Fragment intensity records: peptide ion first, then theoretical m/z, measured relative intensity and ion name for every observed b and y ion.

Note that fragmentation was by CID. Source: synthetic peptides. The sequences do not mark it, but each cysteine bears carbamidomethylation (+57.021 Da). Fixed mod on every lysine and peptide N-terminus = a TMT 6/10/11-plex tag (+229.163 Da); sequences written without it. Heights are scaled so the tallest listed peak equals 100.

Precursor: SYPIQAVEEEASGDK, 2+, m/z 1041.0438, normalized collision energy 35
317.202(13) [b1] 376.276(77) [y1] 480.266(57) [b2] 491.303(8) [y2]
547.264(3) [y8++] 548.324(19) [y3] 577.318(6) [b3] 635.356(29) [y4]
690.402(32) [b4] 696.346(1) [y11++] 706.393(44) [y5] 801.415(4) [y13++]
818.461(54) [b5] 835.436(34) [y6] 882.946(18) [y14++] 889.498(52) [b6]
964.478(47) [y7] 988.567(48) [b7] 1093.521(60) [y8] 1117.609(40) [b8]
1192.589(45) [y9] 1246.652(32) [b9] 1263.627(57) [y10] 1375.694(48) [b10]
1391.685(23) [y11] 1446.731(20) [b11] 1504.769(6) [y12] 1533.763(11) [b12]
1590.785(4) [b13] 1601.822(100) [y13] 1705.812(69) [b14] 1764.885(11) [y14]

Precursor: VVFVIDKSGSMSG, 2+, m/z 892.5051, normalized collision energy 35
329.239(46) [b1] 381.144(1) [y4] 428.307(52) [b2] 438.165(2) [y5]
499.245(1) [y8++] 525.197(3) [y6] 575.375(67) [b3] 605.321(2) [y10++]
630.410(22) [b7++] 673.926(23) [b8++] 674.444(82) [b4] 678.855(3) [y11++]
702.437(33) [b9++] 728.389(7) [y12++] 745.953(70) [b10++] 787.528(37) [b5]
811.473(72) [b11++] 854.989(100) [b12++] 882.455(73) [y7] 902.555(76) [b6]
997.482(47) [y8] 1110.566(73) [y9] 1209.635(33) [y10] 1259.813(8) [b7]
1346.845(2) [b8] 1356.703(43) [y11] 1403.866(2) [b9] 1455.771(35) [y12]

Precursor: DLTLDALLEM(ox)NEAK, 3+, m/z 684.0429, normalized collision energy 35
376.276(64) [y1] 419.221(8) [y5++] 447.313(100) [y2] 483.742(8) [y6++]
540.284(12) [y7++] 576.355(28) [y3] 632.344(8) [y9++] 672.413(40) [b4]
690.398(12) [y4] 746.400(16) [y11++] 787.440(8) [b5] 837.434(32) [y5]
858.477(20) [b6] 966.476(12) [y6] 971.561(44) [b7] 1079.560(4) [y7]
1084.645(28) [b8] 1213.688(12) [b9]

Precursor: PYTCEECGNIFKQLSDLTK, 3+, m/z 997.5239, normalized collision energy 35
376.276(13) [y1] 477.323(8) [y2] 490.286(7) [b2] 590.407(41) [y3]
591.334(14) [b3] 695.937(9) [y8++] 705.434(9) [y4] 751.365(5) [b4]
769.471(14) [y9++] 792.466(21) [y5] 826.013(6) [y10++] 880.407(13) [b5]
883.035(5) [y11++] 905.551(16) [y6] 911.546(9) [y12++] 979.481(21) [b12++]
1009.450(10) [b6] 1033.609(8) [y7] 1043.510(35) [b13++] 1056.082(7) [y14++]
1100.053(27) [b14++] 1120.604(6) [y15++] 1143.569(11) [b15++] 1169.480(6) [b7]
1201.082(100) [b16++] 1226.502(3) [b8] 1251.143(7) [y17++] 1257.624(12) [b17++]
1308.148(9) [b18++] 1332.674(5) [y18++] 1340.545(12) [b9] 1390.867(6) [y8]
1453.629(7) [b10] 1537.935(5) [y9] 1600.697(5) [b11] 1651.019(2) [y10]
1765.062(1) [y11] 1822.084(1) [y12]

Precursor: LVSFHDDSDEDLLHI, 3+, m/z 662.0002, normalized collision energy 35
248.168(4) [y4++] 269.161(12) [y2] 343.254(5) [b1] 370.203(1) [y6++]
382.245(4) [y3] 407.245(8) [b5++] 442.323(5) [b2] 464.758(22) [b6++]
471.232(1) [y8++] 495.329(8) [y4] 522.272(25) [b7++] 529.355(8) [b3]
565.788(10) [b8++] 586.259(11) [y10++] 610.356(10) [y5] 623.301(30) [b9++]
654.789(5) [y11++] 676.423(19) [b4] 687.822(7) [b10++] 728.323(1) [y12++]
739.398(7) [y6] 745.336(89) [b11++] 771.839(4) [y13++] 801.878(100) [b12++]
813.482(4) [b5] 854.425(5) [y7] 858.420(60) [b13++] 926.949(3) [b14++]
941.457(7) [y8] 1043.536(1) [b7] 1056.484(7) [y9] 1171.511(10) [y10]

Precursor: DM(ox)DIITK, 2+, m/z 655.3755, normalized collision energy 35
345.197(22) [b1] 376.276(17) [y1] 477.323(28) [y2] 492.233(2) [b2]
590.407(24) [y3] 607.260(46) [b3] 703.492(100) [y4] 720.344(11) [b4]
818.518(11) [y5] 833.428(12) [b5] 934.475(5) [b6] 965.554(11) [y6]